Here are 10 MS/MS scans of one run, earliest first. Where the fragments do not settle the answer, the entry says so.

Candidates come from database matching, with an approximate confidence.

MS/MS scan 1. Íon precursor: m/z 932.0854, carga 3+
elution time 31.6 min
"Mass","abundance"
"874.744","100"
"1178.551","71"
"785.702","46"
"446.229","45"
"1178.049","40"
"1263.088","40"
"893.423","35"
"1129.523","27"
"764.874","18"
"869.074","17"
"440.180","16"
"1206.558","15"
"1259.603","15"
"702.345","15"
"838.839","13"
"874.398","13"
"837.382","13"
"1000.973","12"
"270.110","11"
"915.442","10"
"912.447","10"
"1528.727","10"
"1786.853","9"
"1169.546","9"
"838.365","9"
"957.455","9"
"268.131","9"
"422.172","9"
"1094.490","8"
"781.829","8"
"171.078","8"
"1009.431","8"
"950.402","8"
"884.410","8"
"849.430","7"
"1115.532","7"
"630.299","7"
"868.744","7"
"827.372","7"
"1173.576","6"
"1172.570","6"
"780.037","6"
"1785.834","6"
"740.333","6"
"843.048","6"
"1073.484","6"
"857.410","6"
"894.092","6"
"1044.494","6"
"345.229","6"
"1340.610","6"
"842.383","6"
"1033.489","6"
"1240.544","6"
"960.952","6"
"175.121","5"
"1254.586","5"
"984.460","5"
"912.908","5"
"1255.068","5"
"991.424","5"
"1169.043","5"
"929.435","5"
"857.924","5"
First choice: DGPP(ox)GPP(ox)GSSGAP(ox)GSP(ox)GVSGP(ox)KGDAGQP(ox)GEK (likely, 75%)
Observed mass: 2793.234 Da
Assignments: y4 (446.229); y7 (702.345); y9 (874.398); y11 (1115.532); y12 (1172.570); y13 (1259.603); y13++ (630.299); y16 (1528.727); y16++ (764.874); y19 (1785.834); y19++ (893.423); y21++ (957.455); y22++ (1000.973); y23++ (1044.494); y25++ (1129.523); y26++ (1178.049); y27++ (1206.558); y28++ (1263.088); y29+++ (874.744); b3 (270.110); b5 (440.180); b12 (1009.431); b22++ (960.952); y19-H2O++ (884.410); y26-H2O++ (1169.043); y26-NH3++ (1169.546); y28-NH3++ (1254.586); b5-H2O (422.172); b12-H2O (991.424); b25-H2O++ (1073.484); internal-P(ox)G (171.078); internal-GPP(ox) (268.131); y12 isotope (1173.576); y26++ isotope (1178.551); y19 isotope (1786.853)

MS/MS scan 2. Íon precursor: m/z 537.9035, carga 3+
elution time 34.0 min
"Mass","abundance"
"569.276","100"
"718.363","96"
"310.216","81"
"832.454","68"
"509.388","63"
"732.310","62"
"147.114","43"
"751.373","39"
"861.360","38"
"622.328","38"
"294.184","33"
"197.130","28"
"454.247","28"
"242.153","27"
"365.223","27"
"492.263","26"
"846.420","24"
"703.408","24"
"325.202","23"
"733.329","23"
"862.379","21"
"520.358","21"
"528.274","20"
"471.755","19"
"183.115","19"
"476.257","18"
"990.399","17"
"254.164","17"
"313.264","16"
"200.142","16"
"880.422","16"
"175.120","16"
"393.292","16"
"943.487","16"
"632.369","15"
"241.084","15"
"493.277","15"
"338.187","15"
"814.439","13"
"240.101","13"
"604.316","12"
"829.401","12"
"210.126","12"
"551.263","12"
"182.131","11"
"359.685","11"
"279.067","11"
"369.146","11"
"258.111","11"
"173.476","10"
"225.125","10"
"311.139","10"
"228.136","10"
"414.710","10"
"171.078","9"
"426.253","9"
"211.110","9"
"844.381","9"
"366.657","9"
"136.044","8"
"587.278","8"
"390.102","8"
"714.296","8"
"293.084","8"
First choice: RPAEDM(diox)EEEQAFK (very likely, 90%)
PTMs: dioxidation on M6
Share of listed intensity explained: 39%
Observed mass: 1610.689 Da
Assignments: y1 (147.114); y2 (294.184); y3 (365.223); y3++ (183.115); y5 (622.328); y6 (751.373); y7 (880.422); b2 (254.164); b3 (325.202); b4 (454.247); b5 (569.276); b6 (732.310); b6++ (366.657); b7 (861.360); b8 (990.399); y4-NH3 (476.257); y5-H2O (604.316); b5-H2O (551.263); b6-H2O (714.296); a4 (426.253)

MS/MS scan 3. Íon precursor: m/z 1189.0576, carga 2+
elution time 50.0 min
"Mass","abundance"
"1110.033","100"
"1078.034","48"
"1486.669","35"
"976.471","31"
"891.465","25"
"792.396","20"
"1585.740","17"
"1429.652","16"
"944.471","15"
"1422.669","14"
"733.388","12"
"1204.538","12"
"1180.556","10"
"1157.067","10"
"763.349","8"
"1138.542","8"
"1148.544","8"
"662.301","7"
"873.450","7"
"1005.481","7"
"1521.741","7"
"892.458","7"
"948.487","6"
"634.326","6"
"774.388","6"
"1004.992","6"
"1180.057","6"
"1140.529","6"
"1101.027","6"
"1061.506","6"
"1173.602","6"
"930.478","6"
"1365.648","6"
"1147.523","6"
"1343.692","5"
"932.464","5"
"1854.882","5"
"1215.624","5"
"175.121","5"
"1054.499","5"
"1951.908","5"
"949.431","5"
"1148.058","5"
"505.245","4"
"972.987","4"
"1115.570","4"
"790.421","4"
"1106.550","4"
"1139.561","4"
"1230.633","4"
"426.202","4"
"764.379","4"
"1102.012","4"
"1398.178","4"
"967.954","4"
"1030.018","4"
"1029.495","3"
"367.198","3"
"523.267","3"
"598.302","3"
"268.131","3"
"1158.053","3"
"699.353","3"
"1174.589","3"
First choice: TGPP(ox)GPP(ox)GVVGPQGPTGETGPM(ox)GER (toss-up, 50%); or TGPP(ox)GPP(ox)GVVGPQGPTGETGP(ox)MGER (long shot, 20%)
The doubt is over which residue is modified.
Observed mass: 2376.101 Da
Assignments (best match): y1 (175.121); y6 (662.301); y7 (763.349); y11 (1147.523); y12 (1204.538); y14 (1429.652); y15 (1486.669); y16 (1585.740); y19 (1854.882); y20++ (976.471); y21++ (1004.992); y22++ (1061.506); y23++ (1110.033); y24++ (1138.542); b5 (426.202); b9 (792.396); b10 (891.465); b11 (948.487); b13 (1173.602); b14 (1230.633); y6-CH4SO (598.302); y7-CH4SO (699.353); y14-CH4SO (1365.648); y15-CH4SO (1422.669); y16-CH4SO (1521.741); y20-CH4SO++ (944.471); y20-NH3++ (967.954); y21-CH4SO++ (972.987); y23-CH4SO++ (1078.034); y23-H2O++ (1101.027); y24-CH4SO++ (1106.550); b6-H2O (505.245); b9-H2O (774.388); b10-H2O (873.450); b11-H2O (930.478); precursor-CH4SO++ (1157.067); precursor-H2O++ (1180.057); precursor-NH3++ (1180.556); internal-GPP(ox) (268.131)

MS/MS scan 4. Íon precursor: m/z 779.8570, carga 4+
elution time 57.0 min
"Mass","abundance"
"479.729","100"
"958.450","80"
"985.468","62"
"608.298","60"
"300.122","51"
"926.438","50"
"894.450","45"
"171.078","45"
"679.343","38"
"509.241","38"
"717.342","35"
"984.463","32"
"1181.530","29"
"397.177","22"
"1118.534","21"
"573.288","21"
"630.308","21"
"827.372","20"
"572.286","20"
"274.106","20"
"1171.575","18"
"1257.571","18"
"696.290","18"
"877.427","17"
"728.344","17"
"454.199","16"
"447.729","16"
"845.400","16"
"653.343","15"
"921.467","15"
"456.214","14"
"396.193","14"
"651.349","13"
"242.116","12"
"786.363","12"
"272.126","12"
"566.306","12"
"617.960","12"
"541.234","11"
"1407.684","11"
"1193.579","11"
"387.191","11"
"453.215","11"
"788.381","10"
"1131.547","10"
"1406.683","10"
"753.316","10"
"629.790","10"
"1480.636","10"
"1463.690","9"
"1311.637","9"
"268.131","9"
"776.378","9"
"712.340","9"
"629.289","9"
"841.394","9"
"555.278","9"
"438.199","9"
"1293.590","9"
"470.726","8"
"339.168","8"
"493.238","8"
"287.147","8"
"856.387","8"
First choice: GLP(ox)GP(ox)PGAPGP(ox)QGFQGPP(ox)GEP(ox)GEP(ox)GASGPM(ox)GPR (long shot, 10%); or GLP(ox)GPP(ox)GAPGP(ox)QGFQGP(ox)PGEP(ox)GEP(ox)GASGPM(ox)GPR (long shot, 10%); or GLP(ox)GP(ox)PGAP(ox)GPQGFQGP(ox)PGEP(ox)GEP(ox)GASGPM(ox)GPR (long shot, 10%)
The doubt is over which residue is modified.
Observed mass: 3115.399 Da
Assignments (best match): y5 (573.288); y5++ (287.147); y6 (630.308); y7 (717.342); y8 (788.381); y9 (845.400); y10 (958.450); y10++ (479.729); y13 (1257.571); y13++ (629.289); y17++ (827.372); b8 (679.343); b13 (1131.547); b15 (1406.683); b16 (1463.690); y6-CH4SO (566.306); y7-CH4SO (653.343); y10-CH4SO (894.450); y10-CH4SO++ (447.729); y10-H2O++ (470.726); a8 (651.349); internal-P(ox)GA (242.116); internal-GP(ox)P (268.131); internal-P(ox)GE (300.122); internal-P(ox)PGA (339.168); internal-PGP(ox)Q (396.193); internal-PP(ox)GE (397.177); internal-P(ox)GP(ox)PG (438.199); internal-PGP(ox)QG (453.215); internal-P(ox)GP(ox)PGA (509.241); internal-P(ox)GEP(ox)GA (541.234); y13++ isotope (629.790); b15 isotope (1407.684)

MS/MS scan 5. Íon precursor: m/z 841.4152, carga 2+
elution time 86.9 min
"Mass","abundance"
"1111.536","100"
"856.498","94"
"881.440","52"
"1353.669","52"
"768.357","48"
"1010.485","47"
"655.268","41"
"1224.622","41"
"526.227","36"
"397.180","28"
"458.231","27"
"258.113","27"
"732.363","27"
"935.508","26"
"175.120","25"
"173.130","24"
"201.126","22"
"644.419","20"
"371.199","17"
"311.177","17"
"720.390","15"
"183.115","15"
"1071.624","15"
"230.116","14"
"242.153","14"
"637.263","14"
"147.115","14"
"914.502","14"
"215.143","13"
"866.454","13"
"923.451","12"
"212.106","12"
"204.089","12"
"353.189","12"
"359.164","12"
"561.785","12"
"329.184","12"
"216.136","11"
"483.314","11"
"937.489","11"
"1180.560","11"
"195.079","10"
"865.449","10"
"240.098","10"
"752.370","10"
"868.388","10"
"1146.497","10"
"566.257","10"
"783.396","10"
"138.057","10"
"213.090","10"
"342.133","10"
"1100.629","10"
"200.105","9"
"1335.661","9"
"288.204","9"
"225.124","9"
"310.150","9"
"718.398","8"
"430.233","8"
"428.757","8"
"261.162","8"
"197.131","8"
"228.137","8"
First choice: VTQELTELIEESM(diox)K (very likely, 90%)
PTMs: dioxidation on M13
Share of listed intensity explained: 62%
Observed mass: 1680.816 Da
Assignments: y1 (147.115); y2 (310.150); y3 (397.180); y4 (526.227); y5 (655.268); y6 (768.357); y7 (881.440); y8 (1010.485); y9 (1111.536); y10 (1224.622); y11 (1353.669); b2 (201.126); b3 (329.184); b4 (458.231); b8 (914.502); y5-H2O (637.263); y11-H2O (1335.661); y12-H2O++ (732.363); b2-H2O (183.115); b3-H2O (311.177); b7-H2O (783.396); a2 (173.130); a4 (430.233); internal-LT-H2O (197.131); internal-TQ-H2O (212.106); internal-LT (215.143); internal-TQ (230.116); internal-QE (258.113); internal-QEL-H2O (353.189); internal-TQE (359.164); internal-QEL (371.199)

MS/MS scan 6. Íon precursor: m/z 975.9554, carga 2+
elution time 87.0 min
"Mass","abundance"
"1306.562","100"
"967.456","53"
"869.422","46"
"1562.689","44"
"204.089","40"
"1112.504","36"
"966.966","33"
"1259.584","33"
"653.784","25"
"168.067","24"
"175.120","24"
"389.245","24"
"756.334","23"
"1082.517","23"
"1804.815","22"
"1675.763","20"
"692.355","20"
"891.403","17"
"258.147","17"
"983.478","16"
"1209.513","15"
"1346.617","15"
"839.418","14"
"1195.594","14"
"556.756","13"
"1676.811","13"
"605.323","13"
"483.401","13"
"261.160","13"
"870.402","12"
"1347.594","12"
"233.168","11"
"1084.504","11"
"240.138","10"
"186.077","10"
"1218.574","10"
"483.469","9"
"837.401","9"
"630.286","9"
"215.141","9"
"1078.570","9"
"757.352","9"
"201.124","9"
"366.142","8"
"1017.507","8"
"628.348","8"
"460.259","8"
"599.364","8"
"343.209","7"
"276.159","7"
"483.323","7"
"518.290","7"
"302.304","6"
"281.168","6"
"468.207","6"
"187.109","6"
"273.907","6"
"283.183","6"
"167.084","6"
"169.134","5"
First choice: (fo)-RDNENVINEFSSELEK (toss-up, 50%)
Observed mass: 1949.896 Da
Assignments: y2 (276.159); y3 (389.245); y4 (518.290); y5 (605.323); y6 (692.355); y7 (839.418); y9 (1082.517); y10 (1195.594); b6 (756.334); b7 (869.422); b8 (983.478); b9 (1112.504); b9++ (556.756); b10 (1259.584); b10++ (630.286); b11 (1346.617); b13 (1562.689); b14 (1675.763); b15 (1804.815); y2-H2O (258.147); precursor-H2O++ (966.966); precursor-NH3++ (967.456)

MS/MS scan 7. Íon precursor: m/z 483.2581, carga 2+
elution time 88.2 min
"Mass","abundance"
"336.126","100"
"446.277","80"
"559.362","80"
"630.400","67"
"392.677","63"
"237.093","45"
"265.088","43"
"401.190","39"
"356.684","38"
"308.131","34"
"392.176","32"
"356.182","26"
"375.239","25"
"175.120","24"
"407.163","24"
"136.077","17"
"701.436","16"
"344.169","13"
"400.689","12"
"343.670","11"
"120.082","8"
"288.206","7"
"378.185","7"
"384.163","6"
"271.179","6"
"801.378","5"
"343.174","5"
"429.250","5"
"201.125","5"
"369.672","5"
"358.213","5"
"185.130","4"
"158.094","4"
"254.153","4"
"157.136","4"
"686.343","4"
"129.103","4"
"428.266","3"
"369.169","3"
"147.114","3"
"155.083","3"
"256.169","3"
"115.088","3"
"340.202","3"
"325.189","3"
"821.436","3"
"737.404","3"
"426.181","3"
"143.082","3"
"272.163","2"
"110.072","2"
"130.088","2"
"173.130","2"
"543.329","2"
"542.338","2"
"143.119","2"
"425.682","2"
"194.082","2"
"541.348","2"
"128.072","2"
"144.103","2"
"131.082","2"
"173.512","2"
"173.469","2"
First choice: C(triox)LAALASLR (likely, 80%)
Observed mass: 964.502 Da
Assignments: y1 (175.120); y2 (288.206); y3 (375.239); y4 (446.277); y5 (559.362); y6 (630.400); y7 (701.436); b2 (265.088); b3 (336.126); b4 (407.163); y1-NH3 (158.094); y2-NH3 (271.179); y3-NH3 (358.213); y4-H2O (428.266); y4-NH3 (429.250); y5-H2O (541.348); y5-NH3 (542.338); a2 (237.093); a3 (308.131); internal-AA-CO (115.088); internal-AA (143.082); internal-LA-CO (157.136); internal-SL-CO (173.130); internal-LA (185.130); internal-SL (201.125); internal-LAS-H2O (254.153); internal-LAA (256.169); internal-LAS (272.163)

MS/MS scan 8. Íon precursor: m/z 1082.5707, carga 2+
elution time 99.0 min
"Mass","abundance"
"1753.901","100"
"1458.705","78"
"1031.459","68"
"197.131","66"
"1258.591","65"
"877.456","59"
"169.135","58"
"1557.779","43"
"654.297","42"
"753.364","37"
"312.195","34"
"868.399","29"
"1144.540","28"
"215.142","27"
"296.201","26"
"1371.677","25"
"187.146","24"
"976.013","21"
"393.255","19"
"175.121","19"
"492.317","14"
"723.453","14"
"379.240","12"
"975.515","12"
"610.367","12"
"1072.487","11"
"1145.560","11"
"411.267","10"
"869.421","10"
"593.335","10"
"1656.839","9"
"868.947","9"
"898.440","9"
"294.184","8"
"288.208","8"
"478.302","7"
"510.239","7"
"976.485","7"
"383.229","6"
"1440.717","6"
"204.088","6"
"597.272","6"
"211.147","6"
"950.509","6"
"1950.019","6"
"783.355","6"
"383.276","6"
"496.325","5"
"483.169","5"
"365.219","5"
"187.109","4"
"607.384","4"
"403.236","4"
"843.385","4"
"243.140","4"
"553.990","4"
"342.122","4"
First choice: TLPVPVVSLNIYDVGSTAM(diox)R (very likely, 85%)
PTMs: dioxidation on M19
Share of listed intensity explained: 80%
Observed mass: 2163.127 Da
Assignments: y1 (175.121); y4 (510.239); y5 (597.272); y6 (654.297); y7 (753.364); y8 (868.399); y9 (1031.459); y10 (1144.540); y11 (1258.591); y12 (1371.677); y13 (1458.705); y14 (1557.779); y15 (1656.839); y16 (1753.901); y16++ (877.456); y18 (1950.019); y18++ (975.515); b2 (215.142); b3 (312.195); b4 (411.267); b6 (607.384); y13-H2O (1440.717); y16-NH3++ (868.947); b2-H2O (197.131); b3-H2O (294.184); b4-H2O (393.255); a2 (187.146); internal-VS (187.109); internal-LP (211.147); internal-VPV (296.201); internal-PVVSLN (610.367); y18++ isotope (976.013)

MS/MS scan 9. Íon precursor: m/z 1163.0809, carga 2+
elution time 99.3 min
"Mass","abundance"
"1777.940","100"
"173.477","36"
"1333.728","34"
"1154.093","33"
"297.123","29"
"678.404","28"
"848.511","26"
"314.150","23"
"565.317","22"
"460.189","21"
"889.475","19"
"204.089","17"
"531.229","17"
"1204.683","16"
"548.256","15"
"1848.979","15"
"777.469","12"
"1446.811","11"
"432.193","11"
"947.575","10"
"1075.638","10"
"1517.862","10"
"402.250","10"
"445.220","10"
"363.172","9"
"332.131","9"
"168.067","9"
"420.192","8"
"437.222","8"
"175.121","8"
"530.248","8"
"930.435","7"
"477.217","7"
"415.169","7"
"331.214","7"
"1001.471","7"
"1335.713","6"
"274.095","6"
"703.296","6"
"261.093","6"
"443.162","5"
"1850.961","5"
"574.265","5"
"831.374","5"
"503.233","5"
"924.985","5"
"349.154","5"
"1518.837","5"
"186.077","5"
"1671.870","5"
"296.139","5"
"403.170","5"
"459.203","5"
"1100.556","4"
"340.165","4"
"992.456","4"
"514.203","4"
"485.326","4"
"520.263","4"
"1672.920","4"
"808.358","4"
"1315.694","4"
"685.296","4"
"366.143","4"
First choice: QGQYAPM(diox)AIEEQVAVIYAGVR (very likely, 90%)
PTMs: dioxidation on M7
Share of listed intensity explained: 75%
Observed mass: 2324.147 Da
Assignments: y1 (175.121); y3 (331.214); y4 (402.250); y5 (565.317); y6 (678.404); y7 (777.469); y8 (848.511); y9 (947.575); y10 (1075.638); y11 (1204.683); y12 (1333.728); y13 (1446.811); y14 (1517.862); y16 (1777.940); y16++ (889.475); y17 (1848.979); y17++ (924.985); b3 (314.150); b4 (477.217); b5 (548.256); b9 (992.456); b3-H2O (296.139); b3-NH3 (297.123); b4-H2O (459.203); b4-NH3 (460.189); b5-H2O (530.248); b5-NH3 (531.229); precursor-H2O++ (1154.093); internal-PM(diox) (261.093); internal-APM(diox) (332.131); internal-GQY (349.154); internal-QYA (363.172); internal-APM(diox)A (403.170); internal-GQYA (420.192); internal-PM(diox)AI (445.220); internal-PM(diox)AIE (574.265)

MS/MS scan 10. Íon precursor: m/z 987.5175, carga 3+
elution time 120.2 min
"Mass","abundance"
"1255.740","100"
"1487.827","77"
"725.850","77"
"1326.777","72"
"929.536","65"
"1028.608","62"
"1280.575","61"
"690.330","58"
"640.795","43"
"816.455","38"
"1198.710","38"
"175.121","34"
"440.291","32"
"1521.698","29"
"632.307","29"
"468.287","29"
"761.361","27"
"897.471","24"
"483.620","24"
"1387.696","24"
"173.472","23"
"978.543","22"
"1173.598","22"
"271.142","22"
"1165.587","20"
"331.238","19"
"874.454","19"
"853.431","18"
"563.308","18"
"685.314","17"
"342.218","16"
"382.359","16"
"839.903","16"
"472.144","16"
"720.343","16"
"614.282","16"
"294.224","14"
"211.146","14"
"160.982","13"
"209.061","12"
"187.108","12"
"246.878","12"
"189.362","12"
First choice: VAGM(diox)LQSFQGNDVAAIAGGLVDAEALVALK (long shot, 35%)
Observed mass: 2959.531 Da
Assignments: y3 (331.238); y9 (929.536); y10 (1028.608); y12 (1198.710); y13 (1255.740); y14 (1326.777); b6 (632.307); b12 (1280.575); b15 (1521.698)

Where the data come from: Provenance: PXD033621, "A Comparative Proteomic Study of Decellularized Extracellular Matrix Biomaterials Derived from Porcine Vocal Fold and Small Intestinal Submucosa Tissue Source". The biological material was derived from Sus scrofa. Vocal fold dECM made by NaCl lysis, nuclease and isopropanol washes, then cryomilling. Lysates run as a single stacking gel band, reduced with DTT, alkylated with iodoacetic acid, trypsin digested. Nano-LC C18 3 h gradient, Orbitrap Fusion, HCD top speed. Sample details: material: small intestinal submucosa; treatment: decellularized (commercial). Digestion: trypsin. MS/MS acquired on Orbitrap Fusion.